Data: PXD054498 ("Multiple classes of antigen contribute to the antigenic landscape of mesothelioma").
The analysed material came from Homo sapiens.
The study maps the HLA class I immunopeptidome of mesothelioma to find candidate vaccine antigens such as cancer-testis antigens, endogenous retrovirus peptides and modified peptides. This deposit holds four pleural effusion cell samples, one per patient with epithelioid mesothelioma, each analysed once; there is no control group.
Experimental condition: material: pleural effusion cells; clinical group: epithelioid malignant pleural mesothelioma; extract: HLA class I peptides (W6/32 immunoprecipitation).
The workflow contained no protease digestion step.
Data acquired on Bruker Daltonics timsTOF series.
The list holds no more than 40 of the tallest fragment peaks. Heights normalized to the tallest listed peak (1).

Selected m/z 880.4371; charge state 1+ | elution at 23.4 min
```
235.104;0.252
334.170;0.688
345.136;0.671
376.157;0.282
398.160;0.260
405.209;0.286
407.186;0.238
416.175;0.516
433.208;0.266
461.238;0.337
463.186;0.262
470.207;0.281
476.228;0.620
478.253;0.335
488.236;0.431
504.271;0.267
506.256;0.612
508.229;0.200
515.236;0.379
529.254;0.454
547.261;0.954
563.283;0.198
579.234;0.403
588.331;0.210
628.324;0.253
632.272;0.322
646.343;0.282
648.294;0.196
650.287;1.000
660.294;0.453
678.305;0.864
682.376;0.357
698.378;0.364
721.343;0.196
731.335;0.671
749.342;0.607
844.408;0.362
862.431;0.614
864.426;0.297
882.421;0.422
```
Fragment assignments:
y5: 476.228
y6 +A: 547.261
y7 +V: 646.343
b2 +YA: 235.104
b3 +V: 334.170
b4 +A: 405.209
b5 +T: 506.256
b6 +G: 563.283
b7 +D: 678.305
b8 +A: 749.342
y6-18: 529.254
y7-18: 628.324
b5-18: 488.236
b7-18: 660.294
b8-18: 731.335
a8: 721.343
precursor-18: 862.431
int(ATGD): 345.136
Leading candidate: YAVATGDAL (0.99)
PTMs: none
Calculated mass: 879.4338 Da
Precursor error: -4.5 ppm
Bonds covered: 7 of 8
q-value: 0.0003
Protein: Galectin-3-binding protein (LGALS3BP, Q08380)
Position in protein: 266-274
Precursor neutral mass: 879.430 Da
Residues the ladder does not order: Y1-A2